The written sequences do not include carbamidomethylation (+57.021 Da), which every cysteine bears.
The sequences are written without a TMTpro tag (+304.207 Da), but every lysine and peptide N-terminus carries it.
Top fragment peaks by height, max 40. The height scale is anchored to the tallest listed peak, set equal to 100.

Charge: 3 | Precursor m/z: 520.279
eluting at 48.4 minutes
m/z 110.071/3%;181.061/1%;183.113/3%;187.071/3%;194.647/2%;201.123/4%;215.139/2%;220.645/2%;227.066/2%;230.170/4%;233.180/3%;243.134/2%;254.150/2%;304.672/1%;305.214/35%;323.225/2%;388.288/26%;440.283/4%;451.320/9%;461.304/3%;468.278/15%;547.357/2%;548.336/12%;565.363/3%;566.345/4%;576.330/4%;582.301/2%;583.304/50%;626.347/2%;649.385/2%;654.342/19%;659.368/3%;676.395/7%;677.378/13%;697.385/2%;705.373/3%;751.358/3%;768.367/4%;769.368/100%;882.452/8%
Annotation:
y1 +K 451.32
y2 +N(-17.03) 548.34
y3 +E 677.38
b1 +Y 468.28
b2 +D 583.30
b3 +A 654.34
b4 +D 769.37
b5 +L 882.45
y3-H2O 659.37
b4-H2O 751.36
a1 440.28
a3 626.35
int. DA 187.07
int. LE-CO 215.14
int. EN(-17.03) 227.07
int. LE 243.13
cleaved tag 305.21
Proposed sequence: YDADLEN(-17.03)K
Probability correct: 0.60
Precursor neutral mass: 1557.815 Da

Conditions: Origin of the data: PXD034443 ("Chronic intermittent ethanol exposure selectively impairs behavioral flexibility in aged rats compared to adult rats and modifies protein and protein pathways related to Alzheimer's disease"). Source species: Rattus norvegicus. Experimental condition: material: hippocampus; time: aged (70 weeks old at start); tmt mix: ethanol gavage and water gavage rats; fraction: 17. Digestion enzyme: trypsin. The instrument was Q Exactive HF.